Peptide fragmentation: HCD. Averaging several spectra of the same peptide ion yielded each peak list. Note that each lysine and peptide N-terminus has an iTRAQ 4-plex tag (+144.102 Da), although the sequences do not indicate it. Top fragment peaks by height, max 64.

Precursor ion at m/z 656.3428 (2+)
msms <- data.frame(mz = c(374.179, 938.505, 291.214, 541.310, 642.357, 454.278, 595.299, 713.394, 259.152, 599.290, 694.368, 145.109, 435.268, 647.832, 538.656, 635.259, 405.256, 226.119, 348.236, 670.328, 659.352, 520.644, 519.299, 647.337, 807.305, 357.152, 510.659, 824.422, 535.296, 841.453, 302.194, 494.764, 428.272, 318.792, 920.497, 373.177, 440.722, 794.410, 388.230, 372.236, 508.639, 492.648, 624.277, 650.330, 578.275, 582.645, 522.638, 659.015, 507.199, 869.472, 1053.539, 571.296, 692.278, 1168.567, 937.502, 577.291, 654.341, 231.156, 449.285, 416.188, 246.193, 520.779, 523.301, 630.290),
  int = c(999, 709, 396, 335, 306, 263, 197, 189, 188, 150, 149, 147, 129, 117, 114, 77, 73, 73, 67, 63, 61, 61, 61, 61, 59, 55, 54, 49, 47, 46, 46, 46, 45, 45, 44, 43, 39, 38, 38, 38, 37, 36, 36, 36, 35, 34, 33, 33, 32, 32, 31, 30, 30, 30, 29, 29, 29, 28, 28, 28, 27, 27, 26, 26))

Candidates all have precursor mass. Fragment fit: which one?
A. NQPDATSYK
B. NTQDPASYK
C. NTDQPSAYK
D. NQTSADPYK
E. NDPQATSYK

E, namely NDPQATSYK.

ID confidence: very strong
Peak annotations: 291.214: y1, 454.278: y2, 541.310: y3, 642.357: y4, 713.394: y5, 841.453: y6, 938.505: y7, 1053.539: y8, 259.152: b1, 374.179: b2, 599.290: b4, 670.328: b5, 523.301: y3-H2O, 824.422: y6-NH3, 920.497: y7-H2O, 357.152: b2-NH3, 231.156: a1, 571.296: a4, 647.337: parent-H2O²⁺, 647.832: parent-NH3²⁺, 226.119: internal PQ, 145.109: cleaved tag